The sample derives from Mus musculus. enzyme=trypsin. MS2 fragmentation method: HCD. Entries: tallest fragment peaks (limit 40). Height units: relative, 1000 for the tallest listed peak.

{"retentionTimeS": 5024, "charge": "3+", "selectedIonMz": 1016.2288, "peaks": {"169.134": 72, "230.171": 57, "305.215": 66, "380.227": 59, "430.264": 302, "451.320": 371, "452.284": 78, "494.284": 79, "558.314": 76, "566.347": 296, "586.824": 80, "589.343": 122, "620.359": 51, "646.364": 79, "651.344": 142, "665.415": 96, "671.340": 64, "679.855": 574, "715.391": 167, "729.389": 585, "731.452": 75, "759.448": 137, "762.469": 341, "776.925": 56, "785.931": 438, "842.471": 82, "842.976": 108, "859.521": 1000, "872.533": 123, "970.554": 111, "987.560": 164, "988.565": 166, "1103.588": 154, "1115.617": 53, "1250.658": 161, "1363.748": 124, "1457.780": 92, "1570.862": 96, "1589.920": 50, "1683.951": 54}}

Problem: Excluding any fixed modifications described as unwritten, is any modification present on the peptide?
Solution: Yes, a TMTpro tag on the N-terminus and a TMTpro tag on K22.

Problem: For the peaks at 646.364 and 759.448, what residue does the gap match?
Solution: Gap of 113.084 observed, consistent with residue mass 113.084 for leucine or isoleucine (L/I).

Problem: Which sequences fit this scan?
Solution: (tmtpro)-FHGILDQGEGVLIIFDEPPVDK(tmtpro)
Reliability: very high, 99%

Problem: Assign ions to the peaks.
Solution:
305.22 whole tag
380.23 b4^2
430.26 y5^2
451.32 y1
452.28 b1
494.28 b6^2
558.31 b7^2
566.35 y2
586.82 b8^2
589.34 b2
646.36 b3
651.34 b9^2
665.42 y3
671.34 b10-NH3^2
679.86 b10^2
729.39 b11^2
731.45 a4
759.45 b4
762.47 y4
776.93 b12-H2O^2
785.93 b12^2
842.47 b13^2
842.98 b13^2 iso1
859.52 y5
872.53 b5
970.55 y6-H2O
987.56 b6
988.57 y6
1103.59 y7
1115.62 b7
1250.66 y8
1363.75 y9
1457.78 b11
1570.86 b12
1589.92 y11
1683.95 b13

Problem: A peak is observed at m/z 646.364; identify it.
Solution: Ion b3 is the peak at m/z 646.364: the first 3 residues (FHG), charge 1+.